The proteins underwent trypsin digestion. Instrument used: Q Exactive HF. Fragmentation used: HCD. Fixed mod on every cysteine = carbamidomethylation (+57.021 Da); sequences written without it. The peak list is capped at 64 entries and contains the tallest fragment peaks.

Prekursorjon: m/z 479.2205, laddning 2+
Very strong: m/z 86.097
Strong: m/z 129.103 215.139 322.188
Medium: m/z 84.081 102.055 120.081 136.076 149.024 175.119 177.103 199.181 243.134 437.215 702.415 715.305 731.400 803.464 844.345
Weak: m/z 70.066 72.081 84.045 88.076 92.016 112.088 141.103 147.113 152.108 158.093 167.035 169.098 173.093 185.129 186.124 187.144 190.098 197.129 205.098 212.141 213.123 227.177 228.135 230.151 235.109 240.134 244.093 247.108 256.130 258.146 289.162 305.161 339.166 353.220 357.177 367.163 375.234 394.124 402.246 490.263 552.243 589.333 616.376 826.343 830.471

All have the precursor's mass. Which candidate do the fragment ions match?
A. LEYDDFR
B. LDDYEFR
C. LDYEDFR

A

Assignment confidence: 0.99
Peak labels: {"imm. E-H2O": 84.05, "imm. L/I": 86.10, "imm. E": 102.06, "imm. R-NH3": 112.09, "imm. F": 120.08, "imm. Y": 136.08, "y1-NH3": 158.09, "y1": 175.12, "a2": 215.14, "b2": 243.13, "y2-NH3": 305.16, "y2": 322.19, "int YDD": 394.12, "y3": 437.22, "y4": 552.24, "y5": 715.31, "y6-H2O": 826.34, "y6": 844.35}